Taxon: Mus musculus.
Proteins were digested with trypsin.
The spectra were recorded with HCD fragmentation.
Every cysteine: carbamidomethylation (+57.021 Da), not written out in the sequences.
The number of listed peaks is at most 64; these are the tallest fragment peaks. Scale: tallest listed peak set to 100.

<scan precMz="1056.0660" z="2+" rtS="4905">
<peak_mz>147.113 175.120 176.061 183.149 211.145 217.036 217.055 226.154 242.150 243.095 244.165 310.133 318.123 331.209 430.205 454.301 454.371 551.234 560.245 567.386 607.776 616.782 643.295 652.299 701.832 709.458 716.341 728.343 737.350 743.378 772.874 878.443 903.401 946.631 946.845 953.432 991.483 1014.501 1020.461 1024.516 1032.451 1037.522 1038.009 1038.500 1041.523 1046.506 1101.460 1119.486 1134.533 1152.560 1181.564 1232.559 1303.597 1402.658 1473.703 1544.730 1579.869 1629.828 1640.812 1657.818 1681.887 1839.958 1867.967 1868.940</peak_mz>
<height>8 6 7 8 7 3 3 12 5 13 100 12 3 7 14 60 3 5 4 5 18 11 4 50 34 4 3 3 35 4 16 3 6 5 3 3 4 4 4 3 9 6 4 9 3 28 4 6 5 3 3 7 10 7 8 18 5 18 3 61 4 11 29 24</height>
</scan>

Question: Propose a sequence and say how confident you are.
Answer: RGTDECAIESIAVAAIPIPK
How sure: very strong
Other candidates: none

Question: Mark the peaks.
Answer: 147.113 y1; 244.165 y2; 454.301 y4; 567.386 y5; 709.458 y7; 430.205 b4; 903.401 b8; 1032.451 b9; 1119.486 b10; 560.245 b10^2+; 1232.559 b11; 616.782 b11^2+; 1303.597 b12; 652.299 b12^2+; 1402.658 b13; 701.832 b13^2+; 1473.703 b14; 737.350 b14^2+; 1544.730 b15; 772.874 b15^2+; 1657.818 b16; 1867.967 b18; 226.154 y2-H2O; 1101.460 b10-H2O; 551.234 b10-H2O^2+; 607.776 b11-H2O^2+; 643.295 b12-H2O^2+; 728.343 b14-H2O^2+; 1640.812 b16-NH3; 1629.828 a16; 1839.958 a18; 183.149 internal-IP-CO; 211.145 internal-IP; 242.150 internal-AVA

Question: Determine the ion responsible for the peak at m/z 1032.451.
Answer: Peak m/z 1032.451 -> b9: the first 9 residues (RGTDECAIE), charge 1+.

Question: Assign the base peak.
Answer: m/z 244.165 represents y2, namely the last 2 residues (PK), charge 1+.

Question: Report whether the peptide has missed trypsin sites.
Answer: It contains 1, located after R1.